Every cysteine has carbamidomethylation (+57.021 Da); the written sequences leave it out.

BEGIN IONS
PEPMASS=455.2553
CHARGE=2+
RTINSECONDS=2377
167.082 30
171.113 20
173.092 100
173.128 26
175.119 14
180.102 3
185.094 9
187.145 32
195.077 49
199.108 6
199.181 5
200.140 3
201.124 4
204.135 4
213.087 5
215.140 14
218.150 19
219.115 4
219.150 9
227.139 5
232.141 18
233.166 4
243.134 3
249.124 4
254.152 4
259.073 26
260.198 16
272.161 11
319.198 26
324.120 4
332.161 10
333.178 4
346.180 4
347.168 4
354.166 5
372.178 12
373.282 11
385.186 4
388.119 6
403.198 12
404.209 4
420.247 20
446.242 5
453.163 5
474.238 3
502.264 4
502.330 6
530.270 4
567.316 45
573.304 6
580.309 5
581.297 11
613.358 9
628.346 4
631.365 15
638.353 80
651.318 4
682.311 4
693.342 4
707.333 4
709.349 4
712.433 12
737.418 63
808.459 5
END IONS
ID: TAVAFTTAK [secure, 99%]
Mods: none
Elemental formula: C41H68N10O13
Monoisotopic mass: 908.4967 Da
Error: -0.8 ppm
Matched intensity: 47%
Backbone bonds with an ion: 7 of 8
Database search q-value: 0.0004
Source protein: Uncharacterized protein (THAPSDRAFT_24034, B8C8H0)
Protein positions: 73-81
Precursor neutral mass: 908.496 Da
Order not fixed by the main ion series: A8-K9
Fragment assignments:
- 171.113: int. AV
- 173.092: b2
- 200.140: y2-H2O
- 201.124: y2-NH3
- 218.150: y2
- 219.115: int. AF
- 249.124: int. FT
- 254.152: b3-H2O
- 272.161: b3
- 319.198: y3
- 420.247: y4
- 567.316: y5
- 573.304: b6-H2O
- 638.353: y6
- 737.418: y7
- 808.459: y8

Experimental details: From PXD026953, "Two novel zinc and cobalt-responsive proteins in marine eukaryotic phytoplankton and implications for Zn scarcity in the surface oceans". Recorded for this sample: organism: Thalassiosira pseudonana; strain: CCMP1335; material: whole cells; treatment: cobalt added (no zinc); time: log phase; medium: EDTA-buffered trace metal seawater medium. Protein digestion was performed with trypsin. Measured on Q Exactive.